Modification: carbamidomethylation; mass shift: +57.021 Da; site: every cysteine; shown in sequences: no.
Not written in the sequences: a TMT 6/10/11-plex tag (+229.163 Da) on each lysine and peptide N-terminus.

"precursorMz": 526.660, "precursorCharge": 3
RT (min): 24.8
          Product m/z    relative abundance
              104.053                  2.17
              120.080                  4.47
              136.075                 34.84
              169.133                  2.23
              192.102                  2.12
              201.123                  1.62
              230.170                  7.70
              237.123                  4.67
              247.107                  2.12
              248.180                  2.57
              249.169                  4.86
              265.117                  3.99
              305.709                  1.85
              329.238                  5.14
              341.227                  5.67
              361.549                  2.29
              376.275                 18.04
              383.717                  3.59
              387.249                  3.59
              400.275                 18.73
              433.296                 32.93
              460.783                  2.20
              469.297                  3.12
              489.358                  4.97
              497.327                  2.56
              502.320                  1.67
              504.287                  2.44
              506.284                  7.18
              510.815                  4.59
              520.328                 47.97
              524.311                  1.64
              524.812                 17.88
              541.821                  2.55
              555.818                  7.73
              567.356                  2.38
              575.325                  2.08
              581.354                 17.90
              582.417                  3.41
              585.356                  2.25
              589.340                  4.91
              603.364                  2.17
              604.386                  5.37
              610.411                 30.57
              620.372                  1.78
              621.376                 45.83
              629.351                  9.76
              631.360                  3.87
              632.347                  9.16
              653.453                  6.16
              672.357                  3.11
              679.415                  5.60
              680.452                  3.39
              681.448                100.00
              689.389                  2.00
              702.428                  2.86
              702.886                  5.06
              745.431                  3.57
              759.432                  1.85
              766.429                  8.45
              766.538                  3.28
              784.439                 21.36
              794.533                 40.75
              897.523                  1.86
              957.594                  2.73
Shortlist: {"VAPIAIYTSGK": "confident, 99%"}
Formula: C68[13C]8H126N14[15N]2O19
Monoisotopic mass: 1576.9594 Da
Share of listed intensity explained: 72%
Protein match: DNA replication licensing factor MCM5 (CTHT_0028550, G0S7R5)
Measured neutral mass: 1576.958 Da
Residues whose order the peaks leave open: none
Fragment matches: 376.275 y1, 433.296 y2, 520.328 y3, 621.376 y4, 784.439 y5, 897.523 y6, 329.238 b1, 400.275 b2, 497.327 b3, 610.411 b4, 681.448 b5, 794.533 b6, 957.594 b7, 502.320 y3-H2O, 603.364 y4-H2O, 766.429 y5-H2O, 383.717 y5-H2O^2, 582.417 a4, 653.453 a5, 766.538 a6, 237.123 YT-CO internal, 247.107 YT-H2O internal, 265.117 YT internal, 136.075 Y immonium, 230.170 cleaved tag

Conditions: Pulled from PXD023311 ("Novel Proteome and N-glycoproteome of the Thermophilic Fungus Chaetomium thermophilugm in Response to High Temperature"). Species sampled: Thermochaetoides thermophila. Sample details: strain: CGMCC 3.17990; material: mycelium; medium: CCM medium; time: 3 days growth; temperature: 30, 50 and 55 °C mixed in one TMT set; fraction: 10. Peptides were generated by digestion with trypsin. Tandem mass spectra were obtained on Q Exactive Plus by means of HCD fragmentation.